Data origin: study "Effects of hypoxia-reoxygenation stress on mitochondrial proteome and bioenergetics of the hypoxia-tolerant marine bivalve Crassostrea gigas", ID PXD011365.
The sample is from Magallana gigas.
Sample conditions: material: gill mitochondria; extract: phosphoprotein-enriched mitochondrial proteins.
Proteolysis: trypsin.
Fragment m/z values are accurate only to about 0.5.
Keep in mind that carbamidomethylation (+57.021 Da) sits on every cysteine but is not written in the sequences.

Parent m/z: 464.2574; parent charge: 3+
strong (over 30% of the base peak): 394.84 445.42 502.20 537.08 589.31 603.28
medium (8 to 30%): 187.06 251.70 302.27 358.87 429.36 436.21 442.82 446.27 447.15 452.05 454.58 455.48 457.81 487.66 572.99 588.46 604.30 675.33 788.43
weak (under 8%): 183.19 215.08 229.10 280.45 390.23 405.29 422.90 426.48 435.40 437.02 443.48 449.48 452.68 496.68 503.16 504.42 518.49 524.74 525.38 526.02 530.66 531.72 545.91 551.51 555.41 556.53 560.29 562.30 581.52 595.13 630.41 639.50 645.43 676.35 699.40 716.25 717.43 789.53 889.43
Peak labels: 405.29 y3 +TER, 502.20 y4 +P, 251.70 y4++, 603.28 y5 +T, 302.27 y5++, 716.25 y6 +I, 358.87 y6++, 639.50 y11++, 229.10 b2 +LD, 562.30 b5 +AVY, 675.33 b6 +L, 788.43 b7 +I, 394.84 b7++, 889.43 b8 +T, 445.42 b8++, 572.99 y10-H2O++, 436.21 b8-H2O++, 503.16 y4 isotope, 604.30 y5 isotope, 676.35 b6 isotope, 789.53 b7 isotope
Putative IDs:
1. LDAVYLITPTER (0.90)
2. EGIFRANTELLK (0.05)
PTMs: none | Chemical formula: C63H103N15O20 | Error: -0.0 ppm | Bond coverage: 7 of 11